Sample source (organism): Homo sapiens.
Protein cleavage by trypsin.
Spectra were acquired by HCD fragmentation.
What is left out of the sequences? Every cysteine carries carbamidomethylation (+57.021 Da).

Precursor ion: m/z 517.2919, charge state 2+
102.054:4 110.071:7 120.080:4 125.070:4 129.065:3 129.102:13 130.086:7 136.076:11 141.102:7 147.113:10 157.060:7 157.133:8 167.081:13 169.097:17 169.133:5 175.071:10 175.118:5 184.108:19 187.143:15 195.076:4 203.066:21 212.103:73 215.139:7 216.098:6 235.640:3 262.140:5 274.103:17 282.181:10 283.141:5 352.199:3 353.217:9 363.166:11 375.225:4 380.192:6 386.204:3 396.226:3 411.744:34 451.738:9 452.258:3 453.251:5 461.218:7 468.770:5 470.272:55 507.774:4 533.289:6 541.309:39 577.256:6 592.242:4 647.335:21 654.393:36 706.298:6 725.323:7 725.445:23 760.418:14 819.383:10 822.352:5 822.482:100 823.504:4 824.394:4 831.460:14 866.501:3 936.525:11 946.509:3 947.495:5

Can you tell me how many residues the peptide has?
Number of residues: 10.

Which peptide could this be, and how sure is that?
* PNPALAPPTR (99%)

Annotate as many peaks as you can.
| m/z | ion |
|---|---|
| 141.102 | int. PA-CO |
| 169.097 | int. PA |
| 175.118 | y1 |
| 184.108 | a2 |
| 195.076 | b2-NH3 |
| 212.103 | b2 |
| 282.181 | int. PAL |
| 283.141 | int. NPA |
| 352.199 | a4 |
| 353.217 | int. PALA |
| 363.166 | b4-NH3 |
| 380.192 | b4 |
| 396.226 | int. NPAL |
| 411.744 | y8++ |
| 452.258 | y4-H2O |
| 468.770 | y9++ |
| 470.272 | y4 |
| 541.309 | y5 |
| 654.393 | y6 |
| 822.482 | y8 |
| 936.525 | y9 |

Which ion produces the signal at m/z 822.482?
The signal at m/z 822.482 is annotated y8: the last 8 residues (PALAPPTR), charge 1+.

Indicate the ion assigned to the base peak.
What appears at m/z 822.482 is y8, namely the last 8 residues (PALAPPTR), charge 1+.